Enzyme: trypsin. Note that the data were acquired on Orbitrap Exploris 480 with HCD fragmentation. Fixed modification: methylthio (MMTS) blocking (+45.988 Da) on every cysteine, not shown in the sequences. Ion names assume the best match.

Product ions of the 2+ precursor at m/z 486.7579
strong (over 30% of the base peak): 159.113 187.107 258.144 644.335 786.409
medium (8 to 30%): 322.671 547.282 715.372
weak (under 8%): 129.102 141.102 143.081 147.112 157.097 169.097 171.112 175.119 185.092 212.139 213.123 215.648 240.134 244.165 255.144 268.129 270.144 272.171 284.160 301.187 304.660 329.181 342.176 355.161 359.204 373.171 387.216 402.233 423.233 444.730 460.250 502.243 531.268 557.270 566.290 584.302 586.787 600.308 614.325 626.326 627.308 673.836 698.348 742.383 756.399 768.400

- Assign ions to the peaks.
  175.119 y_1 +R
272.171 y_2 +P
359.204 y_3 +S
460.250 y_4 +T
547.282 y_5 +S
644.335 y_6 +P
322.671 y_6^2
715.372 y_7 +A
786.409 y_8 +A
187.107 b_2 +SV
258.144 b_3 +A
329.181 b_4 +A
255.144 y_2-NH3
342.176 y_3-NH3
626.326 y_6-H2O
627.308 y_6-NH3
698.348 y_7-NH3
768.400 y_8-H2O
169.097 b_2-H2O
240.134 b_3-H2O
159.113 a_2
301.187 a_4
143.081 internal AA
157.097 internal PS-CO
171.112 internal VA
185.092 internal PS
373.171 internal PSTS

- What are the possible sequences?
  SVAAPSTSPR - near certain, 99%

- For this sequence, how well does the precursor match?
  Referenced to the computed m/z of 486.7591, the error is -2.4 ppm.